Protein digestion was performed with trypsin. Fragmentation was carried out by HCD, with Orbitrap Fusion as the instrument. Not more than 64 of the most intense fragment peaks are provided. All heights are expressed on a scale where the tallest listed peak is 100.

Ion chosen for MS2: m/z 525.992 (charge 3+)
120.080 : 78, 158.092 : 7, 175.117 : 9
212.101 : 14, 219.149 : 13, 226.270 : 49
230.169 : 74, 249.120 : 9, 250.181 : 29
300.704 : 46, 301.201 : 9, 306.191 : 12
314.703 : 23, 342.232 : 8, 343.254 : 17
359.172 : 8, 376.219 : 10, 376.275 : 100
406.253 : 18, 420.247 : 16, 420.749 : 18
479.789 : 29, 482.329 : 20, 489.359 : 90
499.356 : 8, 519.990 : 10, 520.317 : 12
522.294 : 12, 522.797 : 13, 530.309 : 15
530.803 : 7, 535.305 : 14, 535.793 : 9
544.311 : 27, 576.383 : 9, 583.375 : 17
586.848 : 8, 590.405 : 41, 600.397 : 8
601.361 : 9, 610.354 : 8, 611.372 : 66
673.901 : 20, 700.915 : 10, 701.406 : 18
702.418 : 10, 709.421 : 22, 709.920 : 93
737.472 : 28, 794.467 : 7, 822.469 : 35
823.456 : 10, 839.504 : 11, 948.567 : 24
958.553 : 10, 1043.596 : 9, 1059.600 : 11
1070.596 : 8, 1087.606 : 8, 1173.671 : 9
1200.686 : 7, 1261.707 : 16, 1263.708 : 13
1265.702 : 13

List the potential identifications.
[TMT6plex]-LREPNFTLK[TMT6plex]
Est. probability: 99%

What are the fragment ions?
376.275 -> y1; 489.359 -> y2; 120.080 -> immonium F; 230.169 -> tag ion; 611.372 -> b3-NH3; 590.405 -> y3; 822.469 -> b5-NH3; 250.181 -> b2++; 737.472 -> y4; 544.311 -> b7++; 948.567 -> y6; 314.703 -> b3++; 482.329 -> b2-NH3; 343.254 -> b1; 420.247 -> b5++; 530.309 -> y7-H2O++; 212.101 -> PN internal; 535.305 -> b7-H2O++; 306.191 -> b3-NH3++; 520.317 -> precursor-NH3+++; 1059.600 -> y7-H2O; 839.504 -> b5; 519.990 -> precursor-H2O+++; 535.793 -> b7-NH3++; 1070.596 -> b7-NH3; 600.397 -> a3; 1087.606 -> b7; 359.172 -> PNF internal; 499.356 -> b2; 1200.686 -> b8; 530.803 -> y7-NH3++

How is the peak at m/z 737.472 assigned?
mz=737.472; ion=y4; description=the last 4 residues (FTLK), charge 1+